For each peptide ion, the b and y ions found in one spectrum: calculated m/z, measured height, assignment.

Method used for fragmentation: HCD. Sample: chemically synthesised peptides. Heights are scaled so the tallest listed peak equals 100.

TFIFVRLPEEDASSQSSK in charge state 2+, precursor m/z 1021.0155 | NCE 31
147.113 32 y1
234.145 65 y2
249.123 80 b2
321.177 100 y3
362.207 43 b3
449.235 26 y4
509.276 19 b4
536.267 55 y5
608.344 4 b5
623.299 35 y6
694.337 65 y7
717.347 11 y13++
764.445 53 b6
766.881 5 y14++
809.364 26 y8
840.415 17 y15++
877.529 62 b7
896.957 16 y16++
938.406 17 y9
1103.625 25 b9
1164.501 41 y11
1232.667 22 b10
1277.586 14 y12
1347.694 64 b11
1418.731 23 b12
1433.687 5 y13
1505.763 13 b13
1532.755 5 y14
1592.796 5 b14
1720.854 4 b15

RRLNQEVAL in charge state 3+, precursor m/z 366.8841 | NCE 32
132.102 21 y1
203.139 4 y2
270.672 5 b4++
334.701 13 b5++
399.222 100 b6++
448.757 18 b7++
484.275 3 b8++
540.336 2 b4
668.395 1 b5
797.438 4 b6
896.506 1 b7

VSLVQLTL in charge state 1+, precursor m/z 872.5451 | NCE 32
132.102 2 y1
187.108 16 b2
233.150 23 y2
300.192 100 b3
346.234 5 y3
399.260 57 b4
474.292 18 y4
527.319 36 b5
573.361 4 y5
640.403 25 b6
741.451 7 b7

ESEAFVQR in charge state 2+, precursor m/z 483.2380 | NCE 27
175.119 18 y1
217.082 11 b2
275.161 6 y4++
303.178 53 y2
310.679 2 y5++
346.124 5 b3
375.201 2 y6++
402.246 95 y3
417.162 3 b4
418.717 1 y7++
549.314 100 y4
620.352 68 y5
749.394 30 y6
836.426 8 y7

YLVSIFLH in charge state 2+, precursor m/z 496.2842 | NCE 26
156.077 19 y1
269.161 11 y2
277.155 73 b2
358.211 3 y6++
376.223 5 b3
416.229 25 y3
463.255 1 b4
529.313 9 y4
616.345 52 y5
715.414 100 y6
828.498 11 y7

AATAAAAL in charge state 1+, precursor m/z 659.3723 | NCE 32
132.102 6 y1
143.081 19 b2
203.139 16 y2
244.129 55 b3
315.166 76 b4
345.213 6 y4
386.203 100 b5
457.241 74 b6
528.278 24 b7

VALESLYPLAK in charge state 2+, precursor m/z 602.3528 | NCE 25
147.113 5 y1
171.113 58 b2
218.150 5 y2
284.197 29 b3
331.234 1 y3
413.239 18 b4
428.287 42 y4
460.758 2 y8++
500.271 5 b5
517.300 35 y9++
552.819 3 y10++
591.350 41 y5
613.356 6 b6
704.434 22 y6
776.419 4 b7
791.466 100 y7
920.509 71 y8
1033.593 48 y9
1104.630 16 y10